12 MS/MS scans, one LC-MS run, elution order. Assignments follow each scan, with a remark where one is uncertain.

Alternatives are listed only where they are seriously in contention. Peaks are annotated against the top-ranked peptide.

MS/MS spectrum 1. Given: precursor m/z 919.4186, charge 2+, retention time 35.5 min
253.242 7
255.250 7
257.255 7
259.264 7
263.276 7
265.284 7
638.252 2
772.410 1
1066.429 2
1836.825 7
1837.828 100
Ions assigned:
mz,ion
638.252,y5
1066.429,y9
772.410,b5
1837.828,precursor
Interpretation: [TMTpro]-TGPPDGQQDSEC[Carbamidomethyl]SR (about even)

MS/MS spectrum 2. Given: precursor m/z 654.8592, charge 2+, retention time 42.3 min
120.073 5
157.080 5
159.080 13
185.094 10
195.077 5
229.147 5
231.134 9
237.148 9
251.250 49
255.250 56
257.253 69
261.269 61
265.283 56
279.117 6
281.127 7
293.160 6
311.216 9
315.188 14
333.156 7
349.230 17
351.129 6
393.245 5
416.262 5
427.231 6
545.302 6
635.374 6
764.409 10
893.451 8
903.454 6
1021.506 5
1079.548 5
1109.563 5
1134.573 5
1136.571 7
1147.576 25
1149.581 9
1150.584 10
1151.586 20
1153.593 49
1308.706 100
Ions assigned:
mz,ion
416.262,y3 +QLR
545.302,y4 +E
903.454,y7 +TQE
635.374,b3 +[TMTpro]-TTQ
764.409,b4 +E
893.451,b5 +E
1021.506,b6 +Q
1308.706,precursor
Interpretation: [TMTpro]-TTQEEQLR (highly likely)

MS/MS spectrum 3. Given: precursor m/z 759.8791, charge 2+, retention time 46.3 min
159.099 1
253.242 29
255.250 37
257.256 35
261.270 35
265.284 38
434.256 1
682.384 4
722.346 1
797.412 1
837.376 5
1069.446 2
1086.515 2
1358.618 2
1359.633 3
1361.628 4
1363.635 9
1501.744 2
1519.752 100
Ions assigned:
mz,ion
682.384,y3 +C[Carbamidomethyl]AK[TMTpro]
797.412,y4 +D
434.256,b1 +[TMTpro]-E
722.346,b4 +C[Carbamidomethyl]GA
837.376,b5 +D
Interpretation: [TMTpro]-EC[Carbamidomethyl]GADC[Carbamidomethyl]AK[TMTpro] (highly likely)

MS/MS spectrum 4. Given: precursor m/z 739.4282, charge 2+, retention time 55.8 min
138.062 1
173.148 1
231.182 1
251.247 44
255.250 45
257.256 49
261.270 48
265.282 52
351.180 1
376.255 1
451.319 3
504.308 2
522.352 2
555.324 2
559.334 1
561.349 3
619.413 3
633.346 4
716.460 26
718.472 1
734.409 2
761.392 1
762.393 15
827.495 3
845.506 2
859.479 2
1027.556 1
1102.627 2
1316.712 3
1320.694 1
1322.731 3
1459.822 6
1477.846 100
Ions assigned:
mz,ion
451.319,y1 +K[TMTpro]
522.352,y2 +A
619.413,y3 +P
716.460,y4 +P
845.506,y5 +E
1102.627,y7 +QE
376.255,b1 +[TMTpro]-A
504.308,b2 +Q
633.346,b3 +E
762.393,b4 +E
1027.556,b7 +PPA
827.495,y5-H2O
1477.846,precursor
Interpretation: [TMTpro]-AQEEPPAK[TMTpro] (highly likely)

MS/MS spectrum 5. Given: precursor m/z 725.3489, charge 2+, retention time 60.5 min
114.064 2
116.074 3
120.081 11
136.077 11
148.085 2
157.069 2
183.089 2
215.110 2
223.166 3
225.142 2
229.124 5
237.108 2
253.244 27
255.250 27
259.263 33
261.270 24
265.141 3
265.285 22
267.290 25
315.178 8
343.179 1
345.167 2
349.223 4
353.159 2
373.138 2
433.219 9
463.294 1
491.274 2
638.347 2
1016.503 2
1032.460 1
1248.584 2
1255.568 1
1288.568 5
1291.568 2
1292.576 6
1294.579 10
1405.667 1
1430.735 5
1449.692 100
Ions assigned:
mz,ion
433.219,y4
491.274,b2 +[TMTpro]-GE
638.347,b3 +F
215.110,y2-NH3
1449.692,precursor
120.081,immonium F
136.077,immonium Y
Interpretation: [TMTpro]-GEFYTDSNGR (highly likely)

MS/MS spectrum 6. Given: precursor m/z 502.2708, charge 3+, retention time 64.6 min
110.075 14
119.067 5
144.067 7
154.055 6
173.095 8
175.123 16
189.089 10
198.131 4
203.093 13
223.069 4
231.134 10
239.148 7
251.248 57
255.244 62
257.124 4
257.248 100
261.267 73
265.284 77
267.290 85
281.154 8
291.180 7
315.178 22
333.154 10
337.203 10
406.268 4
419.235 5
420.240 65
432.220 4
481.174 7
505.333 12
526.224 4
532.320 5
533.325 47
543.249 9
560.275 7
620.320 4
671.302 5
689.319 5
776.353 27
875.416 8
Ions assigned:
mz,ion
432.220,y3 +QER
560.275,y4 +Q
689.319,y5 +E
776.353,y6 +S
875.416,y7 +V
420.240,b1 +[TMTpro]-D
533.325,b2 +L
543.249,y4-NH3
671.302,y5-H2O
505.333,a2
Interpretation: [TMTpro]-DLPVSEQQER (almost certain)

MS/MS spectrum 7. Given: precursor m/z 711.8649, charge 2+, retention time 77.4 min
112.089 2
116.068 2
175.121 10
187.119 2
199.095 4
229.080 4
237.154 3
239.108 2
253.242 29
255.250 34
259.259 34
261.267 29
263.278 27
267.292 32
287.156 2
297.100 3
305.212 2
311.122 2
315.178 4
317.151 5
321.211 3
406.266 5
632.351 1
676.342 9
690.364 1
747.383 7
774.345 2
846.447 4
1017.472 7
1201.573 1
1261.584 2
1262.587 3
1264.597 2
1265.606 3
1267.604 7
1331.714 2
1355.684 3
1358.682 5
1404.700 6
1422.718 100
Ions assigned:
mz,ion
175.121,y1 +R
676.342,y5
1017.472,y8 +PED
406.266,b1 +[TMTpro]-T
632.351,b3 +PE
747.383,b4 +D
846.447,b5 +V
774.345,y6-NH3
1422.718,precursor
305.212,whole tag
Interpretation: [TMTpro]-TPEDVIC[Carbamidomethyl]ER (highly likely)

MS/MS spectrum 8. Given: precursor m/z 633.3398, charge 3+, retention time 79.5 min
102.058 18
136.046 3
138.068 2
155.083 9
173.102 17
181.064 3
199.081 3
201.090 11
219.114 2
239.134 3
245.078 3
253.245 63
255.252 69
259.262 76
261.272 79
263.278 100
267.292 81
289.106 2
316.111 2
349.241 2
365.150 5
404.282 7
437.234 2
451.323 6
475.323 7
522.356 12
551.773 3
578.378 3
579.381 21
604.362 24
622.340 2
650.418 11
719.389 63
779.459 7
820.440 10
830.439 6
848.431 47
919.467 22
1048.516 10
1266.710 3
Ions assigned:
mz,ion
451.323,y1 +K[TMTpro]
522.356,y2 +A
579.381,y3 +G
650.418,y4 +A
779.459,y5 +E
404.282,b1 +[TMTpro]-V
475.323,b2 +A
604.362,b3 +E
719.389,b4 +D
848.431,b5 +E
919.467,b6 +A
1048.516,b7 +E
820.440,a5
Interpretation: [TMTpro]-VAEDEAEAEAGAK[TMTpro] (almost certain)

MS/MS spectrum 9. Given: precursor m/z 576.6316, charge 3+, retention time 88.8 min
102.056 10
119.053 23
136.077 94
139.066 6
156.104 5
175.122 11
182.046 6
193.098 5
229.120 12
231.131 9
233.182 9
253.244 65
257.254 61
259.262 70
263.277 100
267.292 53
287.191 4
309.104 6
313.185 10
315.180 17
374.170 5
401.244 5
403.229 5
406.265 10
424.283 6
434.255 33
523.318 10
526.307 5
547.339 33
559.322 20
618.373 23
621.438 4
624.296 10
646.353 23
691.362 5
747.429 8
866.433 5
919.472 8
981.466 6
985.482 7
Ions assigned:
mz,ion
175.122,y1 +R
403.229,y3 +EV
559.322,y5 +GV
646.353,y6 +S
866.433,y8 +GY
981.466,y9 +D
434.255,b1 +[TMTpro]-E
547.339,b2 +L
618.373,b3 +A
747.429,b4 +E
919.472,b6 +DG
406.265,a1
102.056,immonium E
136.077,immonium Y
Interpretation: [TMTpro]-ELAEDGYSGVEVR (almost certain)

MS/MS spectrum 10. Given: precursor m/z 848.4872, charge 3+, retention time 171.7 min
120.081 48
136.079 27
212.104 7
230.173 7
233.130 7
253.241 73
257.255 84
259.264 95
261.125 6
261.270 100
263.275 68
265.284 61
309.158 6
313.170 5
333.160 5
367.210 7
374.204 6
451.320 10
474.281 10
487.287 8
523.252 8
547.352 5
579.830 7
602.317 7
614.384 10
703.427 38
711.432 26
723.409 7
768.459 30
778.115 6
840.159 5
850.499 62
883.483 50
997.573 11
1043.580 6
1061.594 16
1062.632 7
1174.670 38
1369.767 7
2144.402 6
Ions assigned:
mz,ion
451.320,y1 +K[TMTpro]
614.384,y2 +Y
711.432,y3 +P
768.459,y4 +G
883.483,y5 +D
1369.767,y9
703.427,b4
850.499,b5 +F
1061.594,b7 +PN
1174.670,b8 +L
1043.580,b7-H2O
374.204,int. LPY
602.317,int. PYLID
120.081,immonium F
Interpretation: [TMTpro]-LGLDFPNLPYLIDGPYK[TMTpro] (almost certain)

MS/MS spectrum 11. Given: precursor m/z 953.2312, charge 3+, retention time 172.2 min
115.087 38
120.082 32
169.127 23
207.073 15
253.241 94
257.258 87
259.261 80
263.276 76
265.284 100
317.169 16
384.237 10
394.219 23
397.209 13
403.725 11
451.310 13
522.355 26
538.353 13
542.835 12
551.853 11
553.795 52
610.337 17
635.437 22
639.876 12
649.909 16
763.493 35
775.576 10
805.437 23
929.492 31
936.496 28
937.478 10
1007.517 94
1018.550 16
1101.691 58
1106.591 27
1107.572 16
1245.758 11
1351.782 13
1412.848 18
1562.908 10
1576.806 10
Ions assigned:
mz,ion
522.355,y2 +AK[TMTpro]
635.437,y3 +L
763.493,y5 +GA
1101.691,y8 +PQI
1412.848,y11 +DPV
805.437,b5
936.496,b6 +M
1007.517,b7 +A
1106.591,b8 +V
542.835,y8-NH3++
Interpretation: [TMTpro]-GQVSEMAVLLIDPVPQIGALAK[TMTpro] (highly likely)

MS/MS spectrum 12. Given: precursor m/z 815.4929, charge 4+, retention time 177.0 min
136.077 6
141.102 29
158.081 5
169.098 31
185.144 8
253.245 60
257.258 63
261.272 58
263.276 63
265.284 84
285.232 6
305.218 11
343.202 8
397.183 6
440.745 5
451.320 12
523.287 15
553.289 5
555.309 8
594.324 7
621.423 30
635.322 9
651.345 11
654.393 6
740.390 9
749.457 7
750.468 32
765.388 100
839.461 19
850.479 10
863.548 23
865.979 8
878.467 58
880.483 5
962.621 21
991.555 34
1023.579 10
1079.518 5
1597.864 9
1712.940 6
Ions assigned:
mz,ion
451.320,y1 +K[TMTpro]
621.423,y3 +GL
750.468,y4 +E
863.548,y5 +L
962.621,y6 +V
523.287,b2 +[TMTpro]-SM
594.324,b3 +A
651.345,b4 +G
765.388,b5 +N
878.467,b6 +I
991.555,b7 +I
1712.940,b15-H2O
850.479,a6
Interpretation: [TMTpro]-SMAGNIIPAIATTNAVIAGLIVLEGLK[TMTpro] (highly likely)

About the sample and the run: The origin of the sample is Cricetulus griseus. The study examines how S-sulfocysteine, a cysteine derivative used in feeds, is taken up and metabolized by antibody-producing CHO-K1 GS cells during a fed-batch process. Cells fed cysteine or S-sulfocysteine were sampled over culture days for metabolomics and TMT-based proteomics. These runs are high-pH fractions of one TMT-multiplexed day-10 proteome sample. The sample: run type: fraction series; strain: CHO-K1 GS; material: cells; extract: tryptic peptides, high pH reversed-phase fraction; fraction: fraction 1. Digestion protease: trypsin. For these measurements the instrument was timsTOF Pro.